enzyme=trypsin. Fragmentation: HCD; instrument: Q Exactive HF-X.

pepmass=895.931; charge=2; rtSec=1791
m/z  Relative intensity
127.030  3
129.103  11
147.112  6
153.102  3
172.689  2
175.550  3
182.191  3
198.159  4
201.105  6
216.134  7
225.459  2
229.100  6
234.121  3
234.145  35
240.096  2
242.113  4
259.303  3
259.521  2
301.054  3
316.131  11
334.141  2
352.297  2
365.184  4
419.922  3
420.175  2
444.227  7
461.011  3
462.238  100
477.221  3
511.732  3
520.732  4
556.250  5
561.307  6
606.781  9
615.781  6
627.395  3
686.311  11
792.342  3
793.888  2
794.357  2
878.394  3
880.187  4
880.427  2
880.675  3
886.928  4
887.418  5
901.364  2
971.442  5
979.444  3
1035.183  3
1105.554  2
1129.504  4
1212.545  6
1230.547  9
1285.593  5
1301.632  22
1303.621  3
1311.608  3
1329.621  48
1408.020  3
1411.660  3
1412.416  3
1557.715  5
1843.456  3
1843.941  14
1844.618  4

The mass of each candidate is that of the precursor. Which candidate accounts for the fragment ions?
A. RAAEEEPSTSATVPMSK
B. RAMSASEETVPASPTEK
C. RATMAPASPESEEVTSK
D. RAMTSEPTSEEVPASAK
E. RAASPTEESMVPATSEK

Result: A, RAAEEEPSTSATVPMSK.

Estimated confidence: very high, 99%
Fragment matches: 462.238 -> y4 | 1329.621 -> b13 | 234.145 -> y2 | 1301.632 -> a13 | 686.311 -> b6 | 129.103 -> y1-H2O | 316.131 -> int PMS | 606.781 -> b12-H2O++ | 1230.547 -> b12 | 216.134 -> y2-H2O | 444.227 -> y4-H2O | 229.100 -> int PM | 147.112 -> y1 | 1212.545 -> b12-H2O | 201.105 -> int PM-CO | 615.781 -> b12++ | 561.307 -> y5 | 971.442 -> b9 | 1557.715 -> b15 | 556.250 -> b11-H2O++ | 887.418 -> precursor-NH3++ | 1129.504 -> b11 | 886.928 -> precursor-H2O++ | 520.732 -> b10-H2O++ | 365.184 -> y3 | 1311.608 -> b13-H2O | 477.221 -> b9-H2O++ | 1105.554 -> y11